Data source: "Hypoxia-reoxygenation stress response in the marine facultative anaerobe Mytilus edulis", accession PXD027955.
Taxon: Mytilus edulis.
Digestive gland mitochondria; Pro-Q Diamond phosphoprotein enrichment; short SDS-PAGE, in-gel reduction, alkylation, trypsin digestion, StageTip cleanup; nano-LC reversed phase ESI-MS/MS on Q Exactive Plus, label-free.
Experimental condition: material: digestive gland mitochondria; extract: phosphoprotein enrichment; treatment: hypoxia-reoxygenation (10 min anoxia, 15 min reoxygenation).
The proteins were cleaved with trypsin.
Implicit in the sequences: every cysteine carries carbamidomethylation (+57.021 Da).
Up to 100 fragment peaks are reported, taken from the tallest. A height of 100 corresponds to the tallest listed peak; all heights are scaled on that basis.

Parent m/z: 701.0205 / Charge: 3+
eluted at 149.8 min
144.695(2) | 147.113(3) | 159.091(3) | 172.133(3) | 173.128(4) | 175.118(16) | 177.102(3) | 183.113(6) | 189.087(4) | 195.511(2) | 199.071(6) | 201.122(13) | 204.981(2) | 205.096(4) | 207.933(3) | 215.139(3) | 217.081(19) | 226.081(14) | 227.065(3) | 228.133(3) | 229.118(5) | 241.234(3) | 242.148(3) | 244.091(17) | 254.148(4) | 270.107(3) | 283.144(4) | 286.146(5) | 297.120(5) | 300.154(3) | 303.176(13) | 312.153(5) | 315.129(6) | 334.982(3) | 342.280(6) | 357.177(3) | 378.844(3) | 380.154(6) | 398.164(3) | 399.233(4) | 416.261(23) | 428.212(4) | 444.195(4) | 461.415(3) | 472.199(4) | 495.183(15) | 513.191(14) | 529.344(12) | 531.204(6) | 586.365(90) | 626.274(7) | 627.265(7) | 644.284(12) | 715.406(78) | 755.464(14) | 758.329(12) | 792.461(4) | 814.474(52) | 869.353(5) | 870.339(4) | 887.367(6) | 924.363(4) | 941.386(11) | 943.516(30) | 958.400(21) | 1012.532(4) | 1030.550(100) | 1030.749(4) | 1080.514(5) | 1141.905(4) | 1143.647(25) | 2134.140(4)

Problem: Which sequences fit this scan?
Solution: ENATDINEAISEVEGILQR [99%]

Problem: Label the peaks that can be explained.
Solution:
mz,ion
175.12,y1
303.18,y2
416.26,y3
529.34,y4
586.37,y5
715.41,y6
814.47,y7
943.52,y8
1030.55,y9
244.09,b2
315.13,b3
531.20,b5
644.28,b6
758.33,b7
887.37,b8
958.40,b9
286.15,y2-NH3
399.23,y3-NH3
1012.53,y9-H2O
226.08,b2-H2O
227.07,b2-NH3
297.12,b3-H2O
398.16,b4-H2O
513.19,b5-H2O
626.27,b6-H2O
627.27,b6-NH3
869.35,b8-H2O
870.34,b8-NH3
941.39,b9-NH3
173.13,int IS-CO
183.11,int IS-H2O
189.09,int TD-CO
199.07,int TD-H2O
201.12,int IS
217.08,int TD
228.13,int IN
229.12,int DI
242.15,int LQ
300.15,int EGI
357.18,int INE
428.21,int INEA
472.20,int DINE

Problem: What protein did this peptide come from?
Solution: MYOF (MEDL_10205, A0A8S3QE80), residues 707 to 725.

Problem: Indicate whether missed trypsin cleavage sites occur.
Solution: None were missed.

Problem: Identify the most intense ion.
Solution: The peak at m/z 1030.550 belongs to y9, i.e. the last 9 residues (SEVEGILQR), charge 1+.